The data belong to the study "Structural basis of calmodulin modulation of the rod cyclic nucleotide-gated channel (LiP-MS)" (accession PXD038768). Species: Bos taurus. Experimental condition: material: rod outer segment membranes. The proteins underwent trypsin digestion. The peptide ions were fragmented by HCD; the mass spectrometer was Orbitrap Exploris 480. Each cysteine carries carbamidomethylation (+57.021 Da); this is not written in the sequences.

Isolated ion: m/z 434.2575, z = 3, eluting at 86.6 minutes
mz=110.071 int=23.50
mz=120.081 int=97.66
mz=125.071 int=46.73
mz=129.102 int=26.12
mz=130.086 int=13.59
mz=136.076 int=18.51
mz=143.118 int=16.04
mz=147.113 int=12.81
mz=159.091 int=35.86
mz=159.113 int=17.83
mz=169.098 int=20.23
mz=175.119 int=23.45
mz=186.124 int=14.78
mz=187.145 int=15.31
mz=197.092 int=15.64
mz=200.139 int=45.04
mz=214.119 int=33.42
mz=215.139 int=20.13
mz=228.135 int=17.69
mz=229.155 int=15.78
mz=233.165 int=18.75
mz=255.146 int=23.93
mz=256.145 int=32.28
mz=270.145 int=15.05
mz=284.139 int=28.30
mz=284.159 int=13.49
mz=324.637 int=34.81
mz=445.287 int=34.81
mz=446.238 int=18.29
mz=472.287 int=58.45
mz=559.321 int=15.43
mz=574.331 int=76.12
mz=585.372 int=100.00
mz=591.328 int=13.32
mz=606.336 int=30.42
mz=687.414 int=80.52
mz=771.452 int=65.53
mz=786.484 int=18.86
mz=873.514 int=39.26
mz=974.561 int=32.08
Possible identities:
#1 VNLTSVLEAARK (99%)
Monoisotopic mass: 1299.7510 Da
Precursor mass error: -0.3 ppm
Explained intensity: 31%
Bond coverage: 8 of 11
Protein: Peroxiredoxin-like 2A (PRXL2A, Q3ZBK2)
Protein's organism: Bos taurus
Neutral mass: 1299.751 Da
Residues whose order the peaks leave open: V1-N2, A9-R11
Peak labels:
ion	m/z
y1-H2O	129.102
y1-NH3	130.086
y1	147.113
a2	186.124
b2-NH3	197.092
b2	214.119
y4	445.287
y5	574.331
y6	687.414
y7	786.484
y8	873.514
y9	974.561